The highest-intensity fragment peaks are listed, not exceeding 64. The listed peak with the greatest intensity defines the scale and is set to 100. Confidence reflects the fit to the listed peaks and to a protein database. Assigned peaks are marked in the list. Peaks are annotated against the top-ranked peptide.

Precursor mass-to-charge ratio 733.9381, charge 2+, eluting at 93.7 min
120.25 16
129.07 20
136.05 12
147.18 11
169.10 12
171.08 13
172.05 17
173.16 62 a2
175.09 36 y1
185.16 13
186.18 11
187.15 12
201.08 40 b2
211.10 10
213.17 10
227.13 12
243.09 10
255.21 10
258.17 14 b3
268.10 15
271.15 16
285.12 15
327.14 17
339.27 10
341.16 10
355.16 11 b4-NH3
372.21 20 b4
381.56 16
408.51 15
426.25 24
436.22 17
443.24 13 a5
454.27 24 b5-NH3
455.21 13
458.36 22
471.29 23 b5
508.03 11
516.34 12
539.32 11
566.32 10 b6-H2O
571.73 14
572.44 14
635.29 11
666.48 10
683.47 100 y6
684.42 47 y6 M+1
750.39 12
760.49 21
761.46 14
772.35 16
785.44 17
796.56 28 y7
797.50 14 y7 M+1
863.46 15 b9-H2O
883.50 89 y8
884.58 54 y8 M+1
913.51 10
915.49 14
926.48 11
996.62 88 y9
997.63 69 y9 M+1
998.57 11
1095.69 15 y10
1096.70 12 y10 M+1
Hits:
1. SLGNVLSIPAVLQR (confident, 99%)
Formula: C65H115N19O19
Theoretical neutral mass: 1465.8617 Da
Precursor mass error: -0.0 ppm
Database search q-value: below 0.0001
Protein match: Cysteine--tRNA ligase (cysS, A0R558)
Precursor neutral mass: 1465.862 Da

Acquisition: The sample was prepared from Mycolicibacterium smegmatis. The sample: material: whole cells; medium: Middlebrook 7H9; time: mid-exponential phase (OD600 0.8); genotype: wild type. Proteolysis: trypsin. For these measurements the instrument was Orbitrap Fusion. Fragment tolerance: 0.5 m/z.